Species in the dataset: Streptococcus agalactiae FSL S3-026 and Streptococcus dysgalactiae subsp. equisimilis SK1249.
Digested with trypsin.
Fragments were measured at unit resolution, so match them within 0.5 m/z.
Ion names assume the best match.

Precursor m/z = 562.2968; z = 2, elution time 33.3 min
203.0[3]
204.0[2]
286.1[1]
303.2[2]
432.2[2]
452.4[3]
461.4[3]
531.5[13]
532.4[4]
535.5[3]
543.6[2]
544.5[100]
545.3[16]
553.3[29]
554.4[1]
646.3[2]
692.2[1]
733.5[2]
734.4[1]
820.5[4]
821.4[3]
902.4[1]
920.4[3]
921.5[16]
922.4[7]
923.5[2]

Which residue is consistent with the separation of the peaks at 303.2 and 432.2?
Gap: 129.0 | Match: glutamate (E) | Residue mass: 129.0

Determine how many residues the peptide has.
11 amino acid residues.

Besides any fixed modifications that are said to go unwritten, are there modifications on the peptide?
Modifications to report: none.

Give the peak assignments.
203.0: b2
303.2: y3
432.2: y4
452.4: y9-H2O++
461.4: y9++
553.3: precursor-H2O++
692.2: b7
733.5: y7
734.4: y7 M+1
820.5: y8
902.4: b9-H2O
920.4: b9
921.5: y9
922.4: y9 M+1

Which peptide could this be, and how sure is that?
TTTSSTLEVGK
Confidence: secure, 99%

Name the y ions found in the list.
y3, y4, y7, y8 and y9.

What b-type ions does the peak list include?
b2, b7 and b9.

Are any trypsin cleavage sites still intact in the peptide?
There are none.